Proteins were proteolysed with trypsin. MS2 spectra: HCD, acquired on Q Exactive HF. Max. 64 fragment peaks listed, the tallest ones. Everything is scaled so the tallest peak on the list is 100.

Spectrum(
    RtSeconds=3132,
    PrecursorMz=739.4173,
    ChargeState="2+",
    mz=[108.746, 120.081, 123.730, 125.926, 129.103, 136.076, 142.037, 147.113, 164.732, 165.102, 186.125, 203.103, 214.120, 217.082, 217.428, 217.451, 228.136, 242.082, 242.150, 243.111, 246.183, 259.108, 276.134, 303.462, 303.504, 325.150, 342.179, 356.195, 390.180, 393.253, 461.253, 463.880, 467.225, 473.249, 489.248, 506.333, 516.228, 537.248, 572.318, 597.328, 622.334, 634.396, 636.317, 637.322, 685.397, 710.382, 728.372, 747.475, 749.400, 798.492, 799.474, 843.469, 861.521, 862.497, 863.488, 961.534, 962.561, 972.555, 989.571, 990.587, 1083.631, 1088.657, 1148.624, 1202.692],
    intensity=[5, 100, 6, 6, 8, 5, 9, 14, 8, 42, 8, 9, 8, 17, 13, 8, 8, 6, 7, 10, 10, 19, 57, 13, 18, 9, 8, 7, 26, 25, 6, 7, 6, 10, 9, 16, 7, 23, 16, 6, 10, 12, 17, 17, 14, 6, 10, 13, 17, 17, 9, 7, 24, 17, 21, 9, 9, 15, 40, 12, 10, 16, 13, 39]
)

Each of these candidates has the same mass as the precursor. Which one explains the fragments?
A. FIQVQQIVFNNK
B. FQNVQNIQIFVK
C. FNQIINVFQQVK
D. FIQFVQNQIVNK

B, sequence FQNVQNIQIFVK. Matching b and y ions: 1 for A, 13 for B, 4 for C and 2 for D.

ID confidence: probable
Interpreted peaks: 147.113 is y1, 246.183 is y2, 393.253 is y3, 506.333 is y4, 634.396 is y5, 747.475 is y6, 861.521 is y7, 989.571 is y8, 1088.657 is y9, 1202.692 is y10, 276.134 is b2, 390.180 is b3, 489.248 is b4, 129.103 is y1-H2O, 972.555 is y8-NH3, 259.108 is b2-NH3, 461.253 is a4, 186.125 is int. NV-CO, 214.120 is int. NV, 228.136 is int. VQ, 242.150 is int. IQ, 243.111 is int. QN, 342.179 is int. QNV, 356.195 is int. QNI, 120.081 is F immonium